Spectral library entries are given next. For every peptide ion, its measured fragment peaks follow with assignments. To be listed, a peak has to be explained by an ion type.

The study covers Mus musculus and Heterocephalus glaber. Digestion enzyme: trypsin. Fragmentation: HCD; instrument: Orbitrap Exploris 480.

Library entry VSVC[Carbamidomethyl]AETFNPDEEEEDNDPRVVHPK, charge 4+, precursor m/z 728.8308
110.072 13 immonium H
120.081 44 immonium F
129.103 9 y1-H2O
147.114 11 y1
159.113 11 a2
185.093 8 int PD-CO
187.108 11 b2
213.087 22 int PD
226.155 15 y2-H2O
232.075 9 int C[Carbamidomethyl]A
244.166 70 y2
262.119 10 int FN
268.166 9 b3-H2O
342.130 12 int PDE
347.139 7 int SVC[Carbamidomethyl]
361.118 16 int C[Carbamidomethyl]AE
381.226 7 y3
416.761 100 y7²⁺
446.211 5 b4
460.186 7 int VC[Carbamidomethyl]AE
462.169 6 int C[Carbamidomethyl]AET
471.174 11 int PDEE
531.297 7 y9²⁺
588.814 8 y10²⁺
589.357 42 int PRVVH
600.215 7 int PDEEE
635.628 18 y16³⁺
653.331 14 y11²⁺
708.848 6 y12-H2O²⁺
717.856 19 y12²⁺
782.373 19 y13²⁺
832.518 80 y7
837.894 11 y14-H2O²⁺
846.898 26 y14²⁺
876.405 7 b8-H2O
895.405 9 y15-H2O²⁺
904.409 28 y15²⁺
943.938 11 y16-H2O²⁺
952.936 58 y16²⁺
1008.456 6 b9
ID confidence: very strong